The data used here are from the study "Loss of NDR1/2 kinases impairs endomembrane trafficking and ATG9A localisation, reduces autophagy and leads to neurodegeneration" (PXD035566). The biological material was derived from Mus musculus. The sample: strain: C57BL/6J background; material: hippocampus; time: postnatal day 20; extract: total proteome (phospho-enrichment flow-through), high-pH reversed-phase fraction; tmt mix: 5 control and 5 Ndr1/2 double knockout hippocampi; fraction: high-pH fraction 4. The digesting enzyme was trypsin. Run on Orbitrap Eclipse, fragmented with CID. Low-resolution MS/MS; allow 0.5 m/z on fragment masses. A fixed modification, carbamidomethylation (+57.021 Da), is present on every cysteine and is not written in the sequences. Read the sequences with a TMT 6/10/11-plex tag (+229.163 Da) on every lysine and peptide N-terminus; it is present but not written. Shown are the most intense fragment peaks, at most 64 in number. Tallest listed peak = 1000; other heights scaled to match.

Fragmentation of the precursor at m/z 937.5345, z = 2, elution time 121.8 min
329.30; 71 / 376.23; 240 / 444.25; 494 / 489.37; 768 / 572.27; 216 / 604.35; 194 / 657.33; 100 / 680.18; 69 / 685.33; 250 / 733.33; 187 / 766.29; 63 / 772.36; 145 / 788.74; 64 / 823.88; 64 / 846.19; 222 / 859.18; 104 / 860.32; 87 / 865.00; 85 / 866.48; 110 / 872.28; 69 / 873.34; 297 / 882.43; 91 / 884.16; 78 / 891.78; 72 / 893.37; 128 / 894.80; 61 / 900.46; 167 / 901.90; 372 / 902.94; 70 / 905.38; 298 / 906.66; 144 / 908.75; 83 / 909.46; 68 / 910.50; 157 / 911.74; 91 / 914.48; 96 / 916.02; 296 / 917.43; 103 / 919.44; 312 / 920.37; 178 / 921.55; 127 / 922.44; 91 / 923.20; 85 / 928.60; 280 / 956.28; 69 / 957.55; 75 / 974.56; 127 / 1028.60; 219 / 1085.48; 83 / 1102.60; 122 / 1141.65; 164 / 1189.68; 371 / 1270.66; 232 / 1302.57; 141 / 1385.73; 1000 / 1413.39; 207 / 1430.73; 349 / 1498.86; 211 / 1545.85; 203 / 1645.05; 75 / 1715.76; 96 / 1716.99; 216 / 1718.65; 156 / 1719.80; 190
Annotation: y1 +K 376.23, y2 +L 489.37, y3 +D 604.35, y4 +E 733.33, y6 +QL 974.56, y7 +Q 1102.60, y8 +S 1189.68, y10 +QL 1430.73, y11 +D 1545.85, b1 +V 329.30, b2 +D 444.25, b3 +Q 572.27, b4 +L 685.33, b5 +S 772.36, b6 +Q 900.46, b7 +Q 1028.60, b8 +L 1141.65, b9 +E 1270.66, b10 +D 1385.73, b11 +L 1498.86, y6-NH3 957.55, b6-H2O 882.43, a4 657.33, parent-H2O^2 928.60
Top candidate: VDQLSQQLEDLK
ID confidence: 99%
Modifications: only the fixed ones
Formula: C76[13C]8H142N18[15N]2O27
Calculated mass: 1873.0562 Da
Share of listed intensity explained: 54%
Cleavages seen: 11 of 11
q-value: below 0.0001
Protein: Apoptosis-stimulating of p53 protein 1 (Ppp1r13b, Q62415)
Location: 235-246
Precursor neutral mass: 1873.054 Da